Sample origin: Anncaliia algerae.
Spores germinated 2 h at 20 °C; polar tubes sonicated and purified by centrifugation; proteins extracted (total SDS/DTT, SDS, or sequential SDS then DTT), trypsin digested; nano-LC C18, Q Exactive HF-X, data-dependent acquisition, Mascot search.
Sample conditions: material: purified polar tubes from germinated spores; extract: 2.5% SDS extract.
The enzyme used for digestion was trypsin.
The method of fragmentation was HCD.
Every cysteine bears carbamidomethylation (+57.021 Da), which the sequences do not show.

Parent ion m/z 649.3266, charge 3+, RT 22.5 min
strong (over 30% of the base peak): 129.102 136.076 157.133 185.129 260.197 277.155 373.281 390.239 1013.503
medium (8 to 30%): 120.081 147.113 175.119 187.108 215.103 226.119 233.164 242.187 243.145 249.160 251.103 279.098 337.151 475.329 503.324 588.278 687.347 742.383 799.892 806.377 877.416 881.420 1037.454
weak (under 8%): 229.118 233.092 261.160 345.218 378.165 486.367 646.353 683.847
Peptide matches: {"ALYDVENKPTQVSYYR": 0.90}
Explained intensity: 60%; Cleavages seen: 7 of 15; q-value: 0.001; From protein: GOLD domain-containing protein (H312_00606, A0A059F3V6); Position in protein: 64-79; Observed mass: 1944.958 Da; Residues whose order the peaks leave open: A1-L2, V5-K8, P9-Q11, S13-Y15
Peak identities: 136.076 Y immonium, 157.133 a2, 175.119 y1, 185.129 b2, 187.108 internal-VS, 215.103 internal-DV, 229.118 internal-VE, 233.092 internal-SY-H2O, 243.145 internal-NK, 249.160 internal-LY-CO, 251.103 internal-SY, 277.155 internal-LY, 279.098 internal-YD, 378.165 internal-YDV, 588.278 y4, 683.847 y11-H2O++, 687.347 y5, 742.383 y12++, 799.892 y13++, 877.416 b15-H2O++, 881.420 y14++, 1013.503 y8